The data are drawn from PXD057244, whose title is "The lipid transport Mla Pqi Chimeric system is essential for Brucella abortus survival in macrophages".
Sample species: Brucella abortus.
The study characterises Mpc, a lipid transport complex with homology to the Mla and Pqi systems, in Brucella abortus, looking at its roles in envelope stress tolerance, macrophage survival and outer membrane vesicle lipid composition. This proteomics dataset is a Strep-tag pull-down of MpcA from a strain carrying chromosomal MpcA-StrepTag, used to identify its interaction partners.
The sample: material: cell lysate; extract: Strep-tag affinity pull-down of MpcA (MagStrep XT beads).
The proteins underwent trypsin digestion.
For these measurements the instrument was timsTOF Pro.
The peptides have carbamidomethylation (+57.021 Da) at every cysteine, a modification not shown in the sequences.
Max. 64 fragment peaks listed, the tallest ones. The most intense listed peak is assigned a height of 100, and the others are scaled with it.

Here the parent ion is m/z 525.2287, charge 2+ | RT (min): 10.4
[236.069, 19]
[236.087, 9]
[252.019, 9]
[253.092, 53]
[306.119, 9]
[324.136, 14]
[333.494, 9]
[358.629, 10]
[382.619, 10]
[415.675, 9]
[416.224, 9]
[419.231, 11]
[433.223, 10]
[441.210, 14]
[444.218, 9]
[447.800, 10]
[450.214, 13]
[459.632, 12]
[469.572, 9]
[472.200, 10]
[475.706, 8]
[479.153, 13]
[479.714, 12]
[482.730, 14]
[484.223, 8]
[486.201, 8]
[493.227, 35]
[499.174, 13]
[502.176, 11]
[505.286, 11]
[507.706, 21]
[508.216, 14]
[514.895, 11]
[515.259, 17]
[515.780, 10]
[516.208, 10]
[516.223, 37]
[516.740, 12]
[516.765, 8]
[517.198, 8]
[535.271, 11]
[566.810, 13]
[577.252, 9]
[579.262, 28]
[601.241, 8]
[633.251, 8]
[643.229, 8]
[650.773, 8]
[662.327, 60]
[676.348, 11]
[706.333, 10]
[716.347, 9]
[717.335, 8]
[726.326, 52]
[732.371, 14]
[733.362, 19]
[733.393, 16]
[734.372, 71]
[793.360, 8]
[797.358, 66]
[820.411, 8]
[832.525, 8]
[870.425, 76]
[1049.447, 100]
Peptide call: DHAFEM[Oxidation]AGR (confidence 99%)
Modified residues: oxidation on M6; Intensity explained: 50%; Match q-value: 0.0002; Species: Brucella abortus
Peak assignments:
[236.069, 19] [n/a]
[236.087, 9] [n/a]
[252.019, 9] [n/a]
[253.092, 53] [b2]
[306.119, 9] [b3-18]
[324.136, 14] [b3]
[333.494, 9] [n/a]
[358.629, 10] [n/a]
[382.619, 10] [n/a]
[415.675, 9] [n/a]
[416.224, 9] [n/a]
[419.231, 11] [n/a]
[433.223, 10] [n/a]
[441.210, 14] [n/a]
[444.218, 9] [n/a]
[447.800, 10] [n/a]
[450.214, 13] [y4]
[459.632, 12] [n/a]
[469.572, 9] [n/a]
[472.200, 10] [n/a]
[475.706, 8] [n/a]
[479.153, 13] [n/a]
[479.714, 12] [n/a]
[482.730, 14] [n/a]
[484.223, 8] [n/a]
[486.201, 8] [n/a]
[493.227, 35] [precursor-64^2]
[499.174, 13] [n/a]
[502.176, 11] [n/a]
[505.286, 11] [n/a]
[507.706, 21] [n/a]
[508.216, 14] [n/a]
[514.895, 11] [n/a]
[515.259, 17] [y5-64]
[515.780, 10] [n/a]
[516.208, 10] [n/a]
[516.223, 37] [precursor-18^2]
[516.740, 12] [n/a]
[516.765, 8] [n/a]
[517.198, 8] [n/a]
[535.271, 11] [n/a]
[566.810, 13] [n/a]
[577.252, 9] [n/a]
[579.262, 28] [y5]
[601.241, 8] [n/a]
[633.251, 8] [n/a]
[643.229, 8] [n/a]
[650.773, 8] [n/a]
[662.327, 60] [y6-64]
[676.348, 11] [n/a]
[706.333, 10] [n/a]
[716.347, 9] [n/a]
[717.335, 8] [n/a]
[726.326, 52] [y6]
[732.371, 14] [n/a]
[733.362, 19] [y7-64]
[733.393, 16] [n/a]
[734.372, 71] [n/a]
[793.360, 8] [n/a]
[797.358, 66] [y7]
[820.411, 8] [n/a]
[832.525, 8] [n/a]
[870.425, 76] [y8-64]
[1049.447, 100] [precursor]